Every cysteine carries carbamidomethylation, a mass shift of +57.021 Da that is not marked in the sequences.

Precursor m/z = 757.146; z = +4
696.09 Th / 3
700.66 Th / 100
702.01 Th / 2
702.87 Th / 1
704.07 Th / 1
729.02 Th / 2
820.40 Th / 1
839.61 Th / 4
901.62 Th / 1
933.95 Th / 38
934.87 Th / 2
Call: ILPWGPEAHSSSPGAATACTIGGVPVHTVR, probability 60%
Neutral mass: 3024.555 Da
Fragment matches:
696.09 Th / 3 <none>
700.66 Th / 100 <none>
702.01 Th / 2 <none>
702.87 Th / 1 <none>
704.07 Th / 1 <none>
729.02 Th / 2 <none>
820.40 Th / 1 <none>
839.61 Th / 4 <y26^3>
901.62 Th / 1 <none>
933.95 Th / 38 <y28^3>
934.87 Th / 2 <none>

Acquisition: Sampled organism(s): Oryza sativa. Conditions of this sample: material: undifferentiated cultured cells; extract: tryptic digest; fraction: IEF fraction 5. Digestion of the proteins employed trypsin. Instrument = LTQ Orbitrap. Low-resolution MS/MS; allow 0.5 m/z on fragment masses.